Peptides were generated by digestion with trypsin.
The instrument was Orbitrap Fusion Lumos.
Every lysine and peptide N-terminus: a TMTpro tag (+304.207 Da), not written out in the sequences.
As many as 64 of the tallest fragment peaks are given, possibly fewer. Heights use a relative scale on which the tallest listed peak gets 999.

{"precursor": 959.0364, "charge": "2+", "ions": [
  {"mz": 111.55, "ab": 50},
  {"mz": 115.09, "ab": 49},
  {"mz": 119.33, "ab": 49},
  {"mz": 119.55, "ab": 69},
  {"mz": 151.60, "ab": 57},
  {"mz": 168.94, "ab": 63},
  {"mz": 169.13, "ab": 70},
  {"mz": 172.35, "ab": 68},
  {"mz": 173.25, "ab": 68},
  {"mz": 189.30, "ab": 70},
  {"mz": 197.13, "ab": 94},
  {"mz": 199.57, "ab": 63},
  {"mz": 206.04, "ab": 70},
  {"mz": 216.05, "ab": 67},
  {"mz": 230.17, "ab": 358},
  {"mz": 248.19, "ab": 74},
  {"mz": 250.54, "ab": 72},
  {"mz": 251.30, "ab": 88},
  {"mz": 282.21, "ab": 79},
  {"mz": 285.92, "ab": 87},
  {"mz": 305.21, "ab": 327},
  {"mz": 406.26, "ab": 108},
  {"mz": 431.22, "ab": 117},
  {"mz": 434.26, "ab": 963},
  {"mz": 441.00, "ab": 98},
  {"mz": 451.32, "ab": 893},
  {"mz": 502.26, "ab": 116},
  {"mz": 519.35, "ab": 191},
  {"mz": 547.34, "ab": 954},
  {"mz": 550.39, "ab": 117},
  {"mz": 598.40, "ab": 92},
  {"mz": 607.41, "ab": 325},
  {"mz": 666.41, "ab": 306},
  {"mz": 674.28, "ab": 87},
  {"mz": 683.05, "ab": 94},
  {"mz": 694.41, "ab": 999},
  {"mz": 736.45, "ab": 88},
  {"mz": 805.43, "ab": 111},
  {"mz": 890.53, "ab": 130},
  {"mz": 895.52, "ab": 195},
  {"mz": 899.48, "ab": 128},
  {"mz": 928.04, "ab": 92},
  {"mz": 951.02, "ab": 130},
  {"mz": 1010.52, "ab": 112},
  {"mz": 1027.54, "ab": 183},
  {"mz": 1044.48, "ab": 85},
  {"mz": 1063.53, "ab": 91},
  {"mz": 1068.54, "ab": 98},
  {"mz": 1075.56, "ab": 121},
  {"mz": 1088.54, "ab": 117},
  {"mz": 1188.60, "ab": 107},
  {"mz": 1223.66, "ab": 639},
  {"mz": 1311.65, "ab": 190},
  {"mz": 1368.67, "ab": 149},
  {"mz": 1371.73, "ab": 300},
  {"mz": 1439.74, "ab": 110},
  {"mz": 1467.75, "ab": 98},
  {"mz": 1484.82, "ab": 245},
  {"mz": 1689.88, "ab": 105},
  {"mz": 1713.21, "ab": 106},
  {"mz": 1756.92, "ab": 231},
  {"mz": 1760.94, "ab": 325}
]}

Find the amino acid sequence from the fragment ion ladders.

For the precursor at m/z 959.0364 in charge state 2+, the neutral mass is 1916.058 Da.

Stepping through the y ions from the C-terminus, beginning from water plus a proton (19.018):
y1 451.32: +432.30 = K(+304.21)
y2 550.39: +99.07 = V
y3 607.41: +57.02 = G
y4 736.45: +129.04 = E
y5 899.48: +163.03 = M(+31.99)
y6 1027.54: +128.06 = Q
y8 1223.66: +196.12 = possibly P + V (order not shown)
Interval from the last y ion to the full peptide (MH+): 693.41 = a gap of unknown composition

b ladder as read from the N-terminus, with a proton (1.007) as the base:
b1 434.26: +433.25 = E with the terminal +304.21
b2 547.34: +113.08 = L/I
b3 694.41: +147.07 = F
b5 890.53: +196.12 = possibly P + V (order not shown)

These singly charged ions give only part of the sequence: ELF{196.12}QM[Dioxidation]EGVK. Any L could be I.

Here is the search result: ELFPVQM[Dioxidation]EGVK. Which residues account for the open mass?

The gap of 196.12 is PV, calculated 196.121.
The peptide's calculated mass is 1916.057 Da.

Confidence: 0.90
Ion assignments: 169.13 [int(PV-CO)], 197.13 [int(PV)], 305.21 [whole tag], 406.26 [a1], 434.26 [b1], 451.32 [y1], 519.35 [a2], 547.34 [b2], 550.39 [y2], 607.41 [y3], 666.41 [a3], 674.28 [int(PVQM[Dioxidation]EG)], 694.41 [b3], 736.45 [y4], 890.53 [b5], 899.48 [y5], 1027.54 [y6], 1223.66 [y8]